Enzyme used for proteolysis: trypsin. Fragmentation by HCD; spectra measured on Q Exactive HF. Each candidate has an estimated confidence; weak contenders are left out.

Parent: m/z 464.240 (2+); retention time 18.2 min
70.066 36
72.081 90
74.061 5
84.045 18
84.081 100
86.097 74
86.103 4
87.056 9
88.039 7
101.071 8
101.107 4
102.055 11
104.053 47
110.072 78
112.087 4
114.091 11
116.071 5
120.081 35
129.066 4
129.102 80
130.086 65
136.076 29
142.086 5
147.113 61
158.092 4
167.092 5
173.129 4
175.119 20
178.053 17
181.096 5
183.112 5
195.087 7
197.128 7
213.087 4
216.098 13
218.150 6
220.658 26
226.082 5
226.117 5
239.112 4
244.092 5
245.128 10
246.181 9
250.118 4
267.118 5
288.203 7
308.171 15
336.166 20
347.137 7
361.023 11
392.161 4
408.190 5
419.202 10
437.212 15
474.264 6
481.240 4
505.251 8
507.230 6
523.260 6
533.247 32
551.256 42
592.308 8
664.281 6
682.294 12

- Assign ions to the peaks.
  147.113: y1 +K | 246.181: y2 +V | 592.308: y5 +TNM | 142.086: b1 +(+27.99)-I | 336.166: b3 +GH | 437.212: b4 +T | 551.256: b5 +N | 682.294: b6 +M | 129.102: y1-H2O | 130.086: y1-NH3 | 181.096: b2-H2O | 419.202: b4-H2O | 533.247: b5-H2O | 664.281: b6-H2O | 114.091: a1 | 308.171: a3 | 523.260: a5 | 167.092: GH-CO internal | 195.087: GH internal | 216.098: TN internal | 239.112: HT internal | 347.137: TNM internal | 72.081: immonium V | 74.061: immonium T | 84.081: immonium K-NH3 | 86.097: immonium L/I | 87.056: immonium N | 101.107: immonium K | 104.053: immonium M | 110.072: immonium H

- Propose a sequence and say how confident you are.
  (+27.99)-IGHTNMVK 0.85

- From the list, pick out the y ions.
  y1, y2 and y5.

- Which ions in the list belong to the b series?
  b1, b3, b4, b5 and b6.